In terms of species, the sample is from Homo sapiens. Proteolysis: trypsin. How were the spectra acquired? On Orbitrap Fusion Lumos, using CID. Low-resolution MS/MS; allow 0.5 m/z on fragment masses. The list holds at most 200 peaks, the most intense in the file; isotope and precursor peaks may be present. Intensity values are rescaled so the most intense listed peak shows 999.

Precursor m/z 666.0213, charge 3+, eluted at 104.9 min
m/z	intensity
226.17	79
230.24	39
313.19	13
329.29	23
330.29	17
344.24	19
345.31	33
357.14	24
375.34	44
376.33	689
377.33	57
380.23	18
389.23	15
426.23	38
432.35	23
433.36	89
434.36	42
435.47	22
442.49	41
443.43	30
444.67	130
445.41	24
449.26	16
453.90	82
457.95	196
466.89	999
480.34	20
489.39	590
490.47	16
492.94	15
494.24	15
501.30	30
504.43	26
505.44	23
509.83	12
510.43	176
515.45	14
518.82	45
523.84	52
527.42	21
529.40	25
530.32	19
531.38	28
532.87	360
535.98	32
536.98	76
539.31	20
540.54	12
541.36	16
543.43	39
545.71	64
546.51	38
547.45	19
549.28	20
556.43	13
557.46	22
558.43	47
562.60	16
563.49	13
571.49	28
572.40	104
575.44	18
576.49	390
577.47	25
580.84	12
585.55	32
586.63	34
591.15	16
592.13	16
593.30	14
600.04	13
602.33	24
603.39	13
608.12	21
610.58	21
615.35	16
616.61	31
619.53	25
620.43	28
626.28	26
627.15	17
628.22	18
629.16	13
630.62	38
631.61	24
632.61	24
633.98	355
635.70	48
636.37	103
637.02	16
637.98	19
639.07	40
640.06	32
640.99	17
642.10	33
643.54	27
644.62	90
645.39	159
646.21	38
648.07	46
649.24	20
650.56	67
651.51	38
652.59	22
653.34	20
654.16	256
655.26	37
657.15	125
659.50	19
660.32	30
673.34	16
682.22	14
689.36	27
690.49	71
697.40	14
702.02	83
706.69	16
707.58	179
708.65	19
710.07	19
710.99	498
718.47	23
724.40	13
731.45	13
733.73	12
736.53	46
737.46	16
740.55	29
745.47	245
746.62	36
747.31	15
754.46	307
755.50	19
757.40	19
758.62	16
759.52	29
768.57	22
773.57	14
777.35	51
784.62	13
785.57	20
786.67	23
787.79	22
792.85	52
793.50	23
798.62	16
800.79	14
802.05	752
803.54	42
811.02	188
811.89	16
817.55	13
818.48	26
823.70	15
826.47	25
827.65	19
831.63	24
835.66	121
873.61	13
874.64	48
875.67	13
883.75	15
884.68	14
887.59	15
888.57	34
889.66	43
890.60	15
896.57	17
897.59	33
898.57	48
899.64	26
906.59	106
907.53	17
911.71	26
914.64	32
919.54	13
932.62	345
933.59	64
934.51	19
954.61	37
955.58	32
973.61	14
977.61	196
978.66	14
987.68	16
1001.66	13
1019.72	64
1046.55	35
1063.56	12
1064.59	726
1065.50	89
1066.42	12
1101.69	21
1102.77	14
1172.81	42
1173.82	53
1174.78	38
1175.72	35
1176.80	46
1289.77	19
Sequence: [TMT6plex]-SPEFSEASPQMSLK[TMT6plex]
Confidence in the match: confident, 99%
Alternative assignments: none
Modifications: a TMT 6/10/11-plex tag on the N-terminus and a TMT 6/10/11-plex tag on K14 | Monoisotopic mass: 1995.0389 Da | Error: +1.6 ppm | Intensity explained: 61% | Bonds covered: 10 of 13 | Protein: Serine/threonine-protein kinase Nek1 (NEK1, Q96PY6) | Location: 874-887 | Species: Homo sapiens | Observed mass: 1995.042 Da | Order not shown by the fragments: S1-E3, S5-E6
Peak labels: 376.33 [y1], 576.49 [y3], 707.58 [y4], 835.66 [y5], 932.62 [y6], 466.89 [y6 2+], 1019.72 [y7], 510.43 [y7 2+], 654.16 [y10 2+], 543.43 [b3], 906.59 [b6], 453.90 [b6 2+], 977.61 [b7], 1064.59 [b8], 532.87 [b8 2+], 710.99 [b11 2+], 754.46 [b12 2+], 811.02 [b13 2+], 558.43 [y3-H2O], 914.64 [y6-H2O], 759.52 [b5-H2O], 888.57 [b6-H2O], 572.40 [b9-H2O 2+], 636.37 [b10-H2O 2+], 702.02 [b11-H2O 2+], 745.47 [b12-H2O 2+], 802.05 [b13-H2O 2+], 489.39 [y2 or b7 2+], 377.33 [y1 M+1], 577.47 [y3 M+1], 708.65 [y4 M+1], 907.53 [b6 M+1], 933.59 [y6 M+1], 978.66 [b7 M+1], 1065.50 [b8 M+1]